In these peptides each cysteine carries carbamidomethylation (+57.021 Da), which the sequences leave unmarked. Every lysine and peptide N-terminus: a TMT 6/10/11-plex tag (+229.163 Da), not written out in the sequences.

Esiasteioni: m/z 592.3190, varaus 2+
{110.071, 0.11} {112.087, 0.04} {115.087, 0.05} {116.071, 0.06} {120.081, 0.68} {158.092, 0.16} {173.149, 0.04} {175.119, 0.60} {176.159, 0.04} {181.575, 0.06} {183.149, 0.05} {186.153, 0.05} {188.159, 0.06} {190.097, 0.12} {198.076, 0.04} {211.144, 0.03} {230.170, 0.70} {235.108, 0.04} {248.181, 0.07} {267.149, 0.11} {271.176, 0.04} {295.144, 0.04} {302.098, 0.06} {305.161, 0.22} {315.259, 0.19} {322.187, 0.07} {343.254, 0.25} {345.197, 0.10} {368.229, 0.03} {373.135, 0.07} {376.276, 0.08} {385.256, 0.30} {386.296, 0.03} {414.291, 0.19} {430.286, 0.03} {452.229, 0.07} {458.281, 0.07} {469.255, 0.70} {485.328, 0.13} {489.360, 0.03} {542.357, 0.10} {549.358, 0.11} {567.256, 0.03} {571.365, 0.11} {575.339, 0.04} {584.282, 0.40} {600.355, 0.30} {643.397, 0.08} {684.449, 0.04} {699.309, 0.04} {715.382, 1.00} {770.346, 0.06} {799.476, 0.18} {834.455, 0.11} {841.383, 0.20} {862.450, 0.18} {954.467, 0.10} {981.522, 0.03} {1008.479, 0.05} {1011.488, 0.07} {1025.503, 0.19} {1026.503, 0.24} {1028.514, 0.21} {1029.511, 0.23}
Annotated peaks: y1 +R = 175.12, y2 +F = 322.19, y3 +F = 469.26, y4 +D = 584.28, y5 +N(deam) = 699.31, y6 +A = 770.35, y7 +A = 841.38, b1 +L = 343.25, b2 +A = 414.29, b3 +A = 485.33, b4 +N(deam) = 600.36, b5 +D = 715.38, b6 +F = 862.45, y1-NH3 = 158.09, y2-NH3 = 305.16, y3-NH3 = 452.23, y4-NH3 = 567.26, a1 = 315.26, a2 = 386.30, a6 = 834.46, internal-FF-CO = 267.15, internal-FF = 295.14, internal-AN(deam)D = 302.10, internal-AAN(deam)D = 373.14, immonium R-NH3 = 112.09, immonium F = 120.08, whole tag = 230.17
ID: LAAN(deam)DFFR
How sure: 0.99
Could also be: none found
Mods: deamidation on N4
Formula: C52[13C]4H83N12[15N]O15
Calculated monoisotopic mass: 1182.6236 Da
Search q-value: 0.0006
Organism: Mus musculus
Observed mass: 1182.623 Da

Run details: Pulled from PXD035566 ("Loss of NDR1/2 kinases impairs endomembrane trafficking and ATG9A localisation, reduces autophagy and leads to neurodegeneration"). The biological source of the sample is Mus musculus. Digest: trypsin. These are HCD spectra acquired on Orbitrap Eclipse.